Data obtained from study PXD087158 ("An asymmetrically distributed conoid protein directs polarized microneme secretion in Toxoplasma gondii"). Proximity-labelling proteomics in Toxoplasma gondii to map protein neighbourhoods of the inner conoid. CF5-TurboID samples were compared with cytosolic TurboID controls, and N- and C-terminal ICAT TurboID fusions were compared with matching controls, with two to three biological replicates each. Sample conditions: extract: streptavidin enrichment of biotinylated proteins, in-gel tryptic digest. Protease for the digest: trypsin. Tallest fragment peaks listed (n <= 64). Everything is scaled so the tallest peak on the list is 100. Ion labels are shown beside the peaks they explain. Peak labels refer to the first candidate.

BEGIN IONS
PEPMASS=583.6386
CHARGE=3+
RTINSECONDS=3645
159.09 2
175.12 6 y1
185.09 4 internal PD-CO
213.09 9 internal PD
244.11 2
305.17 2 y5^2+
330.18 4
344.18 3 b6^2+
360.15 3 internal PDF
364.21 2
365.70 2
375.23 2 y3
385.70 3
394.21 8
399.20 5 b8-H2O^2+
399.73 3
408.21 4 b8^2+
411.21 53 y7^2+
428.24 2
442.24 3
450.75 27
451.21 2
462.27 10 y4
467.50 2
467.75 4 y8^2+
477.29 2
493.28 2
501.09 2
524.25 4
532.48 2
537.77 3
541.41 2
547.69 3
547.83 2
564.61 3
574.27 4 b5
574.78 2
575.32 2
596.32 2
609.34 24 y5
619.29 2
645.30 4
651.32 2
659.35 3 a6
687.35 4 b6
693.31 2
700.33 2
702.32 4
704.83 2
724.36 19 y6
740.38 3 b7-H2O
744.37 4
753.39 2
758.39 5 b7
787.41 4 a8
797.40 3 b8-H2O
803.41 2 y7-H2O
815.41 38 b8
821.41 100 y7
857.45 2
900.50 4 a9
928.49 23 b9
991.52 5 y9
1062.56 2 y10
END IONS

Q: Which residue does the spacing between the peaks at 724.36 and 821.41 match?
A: The two peaks differ by 97.05; this matches proline (P), residue mass 97.05.

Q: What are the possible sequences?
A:
- LGKC[+57.0215]DLAGLPDFSSLR (secure)

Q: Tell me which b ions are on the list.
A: b5, b6, b7, b8 and b9.

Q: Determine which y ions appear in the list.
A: y1, y3, y4, y5, y6, y7, y8, y9 and y10.

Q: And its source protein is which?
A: Uncharacterized protein (TGME49_310170, A0A125YTK4), residues 135 to 150.

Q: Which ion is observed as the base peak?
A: The ion y7 accounts for m/z 821.41: the last 7 residues (PDFSSLR), charge 1+.